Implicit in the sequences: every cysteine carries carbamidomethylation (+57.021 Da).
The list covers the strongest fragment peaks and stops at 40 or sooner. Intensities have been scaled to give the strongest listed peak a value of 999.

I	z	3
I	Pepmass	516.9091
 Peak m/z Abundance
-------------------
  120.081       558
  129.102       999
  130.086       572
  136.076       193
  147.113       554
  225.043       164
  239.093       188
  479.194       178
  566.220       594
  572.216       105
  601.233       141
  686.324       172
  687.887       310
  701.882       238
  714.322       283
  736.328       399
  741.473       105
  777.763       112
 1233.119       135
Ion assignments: 147.113 (y1 +K); 479.194 (y4 +GCD); 566.220 (y5 +S); 736.328 (y7 +GI); 601.233 (b6); 714.322 (b7 +I); 129.102 (y1-H2O); 130.086 (y1-NH3); 686.324 (a7); 136.076 (imm. Y)
Top candidate: AHGYDGIVGISGCDK - 90%
Modified residues: only the fixed ones | Calculated monoisotopic mass: 1547.7038 Da | Share of listed intensity explained: 68% | Cleavages seen: 6 of 14 | Taxon: Nitrososphaera viennensis

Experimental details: Taxonomy: Nitrososphaera viennensis EN76. Conditions of this sample: strain: EN76; material: cells; treatment: copper limitation (TETA chelator); time: 13 days; extract: TRIzol protein extract. The digest was prepared with trypsin. For these measurements the instrument was Q Exactive Plus. The software merged each recognised isotope cluster into one peak at charge 1.